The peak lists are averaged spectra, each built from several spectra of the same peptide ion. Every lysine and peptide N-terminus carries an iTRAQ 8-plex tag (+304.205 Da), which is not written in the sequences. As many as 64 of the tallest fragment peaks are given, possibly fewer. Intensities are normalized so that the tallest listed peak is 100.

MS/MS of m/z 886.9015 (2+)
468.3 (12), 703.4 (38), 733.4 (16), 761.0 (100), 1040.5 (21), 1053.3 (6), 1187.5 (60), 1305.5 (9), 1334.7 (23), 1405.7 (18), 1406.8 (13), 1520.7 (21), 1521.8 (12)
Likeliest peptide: YAADEDAFFADYA
How sure: very strong, 99%
Alternative assignments: none
Molecular formula: C75[13C]7H109N16[15N]O27
Explained intensity: 59%
Backbone bonds with an ion: 6 of 12
From protein: L-ascorbate peroxidase 1, cytosolic (APX1, Q05431)
Position in protein: 224-236
Order not fixed by the main ion series: A2-A7, Y12-A13
Annotated peaks:
468.3 12 b1
703.4 38 unassigned
733.4 16 y6
761.0 100 unassigned
1040.5 21 b7
1053.3 6 unassigned
1187.5 60 b8
1305.5 9 y12
1334.7 23 b9
1405.7 18 b10
1406.8 13 b10 M+1
1520.7 21 b11
1521.8 12 b11 M+1

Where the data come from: Origin (species): Arabidopsis thaliana. Peptide fragmentation: CID. Expect fragment mass errors of up to 0.5 m/z.